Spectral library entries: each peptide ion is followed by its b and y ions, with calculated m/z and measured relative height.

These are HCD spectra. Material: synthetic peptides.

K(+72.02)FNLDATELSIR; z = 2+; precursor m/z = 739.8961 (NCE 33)
175.12 ... 0.16 "y1"
288.20 ... 0.05 "y2"
348.19 ... 0.31 "b2"
375.24 ... 0.10 "y3"
462.23 ... 0.42 "b3"
488.32 ... 0.16 "y4"
575.32 ... 0.09 "b4"
617.36 ... 0.09 "y5"
690.35 ... 0.02 "b5"
718.41 ... 0.26 "y6"
789.45 ... 0.54 "y7"
904.47 ... 0.76 "y8"
1017.56 ... 0.35 "y9"
1131.60 ... 1.00 "y10"
1278.67 ... 0.26 "y11"

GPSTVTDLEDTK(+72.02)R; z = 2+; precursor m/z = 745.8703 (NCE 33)
155.08 ... 0.15 "b2"
175.12 ... 0.17 "y1"
242.11 ... 0.10 "b3"
343.16 ... 0.35 "b4"
442.23 ... 0.13 "b5"
476.28 ... 0.18 "y3"
591.31 ... 0.13 "y4"
717.36 ... 0.03 "y12^2"
720.35 ... 0.15 "y5"
833.44 ... 0.25 "y6"
948.46 ... 0.36 "y7"
1049.51 ... 1.00 "y8"
1148.58 ... 0.26 "y9"
1249.63 ... 0.15 "y10"
1336.66 ... 0.19 "y11"

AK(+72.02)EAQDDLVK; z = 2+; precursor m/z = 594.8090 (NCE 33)
147.11 ... 0.17 "y1"
246.18 ... 0.09 "y2"
272.16 ... 0.51 "b2"
358.17 ... 0.05 "b6^2"
359.19 ... 0.01 "y6^2"
359.27 ... 0.09 "y3"
401.20 ... 0.21 "b3"
472.24 ... 0.04 "b4"
474.29 ... 0.11 "y4"
559.29 ... 0.08 "y9^2"
589.32 ... 0.13 "y5"
600.30 ... 0.01 "b5"
717.38 ... 0.12 "y6"
788.41 ... 0.53 "y7"
830.35 ... 0.02 "b7"
917.46 ... 1.00 "y8"
943.44 ... 0.01 "b8"
1117.57 ... 0.02 "y9"

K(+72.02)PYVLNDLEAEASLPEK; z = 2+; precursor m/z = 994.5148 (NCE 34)
147.11 ... 0.25 "y1"
276.16 ... 0.09 "y2"
298.18 ... 0.36 "b2"
373.21 ... 1.00 "y3"
461.24 ... 0.74 "b3"
486.29 ... 0.12 "y4"
560.31 ... 0.24 "b4"
572.80 ... 0.07 "b9^2"
573.32 ... 0.10 "y5"
644.36 ... 0.08 "y6"
673.39 ... 0.09 "b5"
844.44 ... 0.05 "y8"
902.46 ... 0.12 "b7"
973.48 ... 0.09 "y9"
1086.57 ... 0.06 "y10"
1144.59 ... 0.13 "b9"
1201.59 ... 0.11 "y11"
1315.64 ... 0.16 "y12"
1428.72 ... 0.14 "y13"
1527.79 ... 0.08 "y14"

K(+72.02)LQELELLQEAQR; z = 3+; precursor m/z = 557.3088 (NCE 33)
175.12 ... 0.17 "y1"
303.18 ... 0.07 "y2"
314.21 ... 0.10 "b2"
316.16 ... 0.02 "y5^2"
342.70 ... 0.01 "b5^2"
372.70 ... 0.02 "y6^2"
374.21 ... 0.30 "y3"
407.22 ... 0.02 "b6^2"
442.27 ... 0.12 "b3"
463.76 ... 0.01 "b7^2"
503.26 ... 0.55 "y4"
571.31 ... 0.24 "b4"
631.32 ... 1.00 "y5"
684.39 ... 0.15 "b5"
744.40 ... 0.40 "y6"
813.44 ... 0.38 "b6"
857.48 ... 0.15 "y7"
926.52 ... 0.15 "b7"
986.53 ... 0.04 "y8"

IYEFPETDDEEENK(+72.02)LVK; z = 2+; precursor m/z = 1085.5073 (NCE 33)
147.11 ... 0.11 "y1"
246.18 ... 0.09 "y2"
277.15 ... 1.00 "b2"
359.27 ... 0.05 "y3"
406.20 ... 0.78 "b3"
553.27 ... 0.06 "b4"
559.38 ... 0.14 "y4"
673.42 ... 0.17 "y5"
802.47 ... 0.15 "y6"
809.38 ... 0.38 "y13^2"
882.91 ... 0.13 "y14^2"
931.51 ... 0.13 "y7"
1060.55 ... 0.20 "y8"
1175.58 ... 0.19 "y9"
1290.61 ... 0.14 "y10"
1391.65 ... 0.43 "y11"
1520.70 ... 0.19 "y12"
1617.75 ... 0.81 "y13"
1764.82 ... 0.06 "y14"
1893.86 ... 0.05 "y15"

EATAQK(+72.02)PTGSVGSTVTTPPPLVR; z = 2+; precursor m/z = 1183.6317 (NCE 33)
175.12 ... 0.16 "y1"
201.09 ... 0.03 "b2"
302.13 ... 0.07 "b3"
373.17 ... 0.08 "b4"
484.32 ... 0.03 "y4"
501.23 ... 0.10 "b5"
581.38 ... 0.12 "y5"
600.30 ... 0.03 "b12^2"
678.43 ... 1.00 "y6"
701.35 ... 0.20 "b6"
779.48 ... 0.11 "y7"
833.46 ... 0.05 "y17^2"
880.53 ... 0.14 "y8"
979.59 ... 0.07 "y9"
1080.64 ... 0.06 "y10"
1167.67 ... 0.03 "y11"
1224.69 ... 0.22 "y12"
1323.76 ... 0.06 "y13"
1387.67 ... 0.14 "b14"
1410.80 ... 0.03 "y14"
1467.82 ... 0.08 "y15"
1568.86 ... 0.03 "y16"
1665.92 ... 0.51 "y17"

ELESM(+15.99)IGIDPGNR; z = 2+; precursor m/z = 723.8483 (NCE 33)
175.12 ... 0.21 "y1"
243.13 ... 0.06 "b2"
289.16 ... 0.01 "y2"
346.18 ... 0.01 "y3"
372.18 ... 0.02 "b3"
443.24 ... 1.00 "y4"
558.26 ... 0.08 "y5"
606.24 ... 0.02 "b5"
671.35 ... 0.03 "y6"
719.33 ... 0.01 "b6"
728.37 ... 0.27 "y7"
776.35 ... 0.01 "b7"
841.45 ... 0.12 "y8"
889.43 ... 0.03 "b8"
988.49 ... 0.05 "y9"
1075.52 ... 0.04 "y10"
1204.56 ... 0.02 "y11"

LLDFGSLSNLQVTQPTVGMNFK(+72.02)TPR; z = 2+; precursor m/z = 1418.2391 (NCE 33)
175.12 ... 0.09 "y1"
227.18 ... 0.07 "b2"
272.17 ... 0.32 "y2"
342.20 ... 0.13 "b3"
373.22 ... 0.13 "y3"
489.27 ... 0.02 "b4"
546.29 ... 0.03 "b5"
573.34 ... 0.07 "y4"
633.32 ... 0.10 "b6"
720.40 ... 0.08 "y5"
746.41 ... 0.04 "b7"
833.44 ... 0.03 "b8"
834.45 ... 0.11 "y6"
947.48 ... 0.07 "b9"
965.49 ... 0.05 "y7"
1022.51 ... 0.40 "y8"
1060.57 ... 0.08 "b10"
1121.58 ... 0.09 "y9"
1188.63 ... 0.02 "b11"
1222.62 ... 0.05 "y10"
1319.68 ... 1.00 "y11"
1447.74 ... 0.18 "y12"
1548.78 ... 0.35 "y13"
1647.85 ... 0.20 "y14"
1775.91 ... 0.10 "y15"
1888.99 ... 0.04 "y16"

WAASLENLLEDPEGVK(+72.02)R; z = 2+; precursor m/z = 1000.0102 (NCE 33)
175.12 ... 0.11 "y1"
258.12 ... 0.12 "b2"
329.16 ... 0.06 "b3"
375.24 ... 0.04 "y2"
416.19 ... 0.01 "b4"
474.30 ... 0.01 "y3"
531.32 ... 0.12 "y4"
658.32 ... 0.02 "b6"
660.37 ... 0.01 "y5"
757.42 ... 1.00 "y6"
772.36 ... 0.01 "b7"
792.42 ... 0.03 "y13^2"
872.45 ... 0.11 "y7"
885.45 ... 0.02 "b8"
1001.49 ... 0.13 "y8"
1114.57 ... 0.22 "y9"
1227.66 ... 0.07 "y10"
1341.70 ... 0.12 "y11"
1470.74 ... 0.11 "y12"
1583.83 ... 0.03 "y13"
1670.86 ... 0.04 "y14"
1741.90 ... 0.02 "y15"

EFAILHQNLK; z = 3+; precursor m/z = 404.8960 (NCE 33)
147.11 ... 0.77 "y1"
260.20 ... 0.25 "y2"
320.18 ... 1.00 "y5^2"
356.19 ... 0.11 "b6^2"
374.24 ... 0.23 "y3"
376.72 ... 0.44 "y6^2"
433.27 ... 0.08 "y7^2"
468.78 ... 0.13 "y8^2"
502.30 ... 0.43 "y4"
542.32 ... 0.03 "y9^2"
639.36 ... 0.69 "y5"
752.44 ... 0.44 "y6"
865.53 ... 0.04 "y7"

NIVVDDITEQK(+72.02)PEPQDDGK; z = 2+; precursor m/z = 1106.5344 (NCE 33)
147.11 ... 0.06 "y1"
204.13 ... 0.06 "y2"
228.13 ... 0.64 "b2"
319.16 ... 0.09 "y3"
327.20 ... 0.59 "b3"
426.27 ... 0.09 "b4"
434.19 ... 0.11 "y4"
656.33 ... 0.12 "b6"
659.30 ... 1.00 "y6"
769.41 ... 0.06 "b7"
788.34 ... 0.05 "y7"
885.39 ... 0.82 "y8"
1085.51 ... 0.16 "y9"
1342.61 ... 0.07 "y11"
1443.66 ... 0.14 "y12"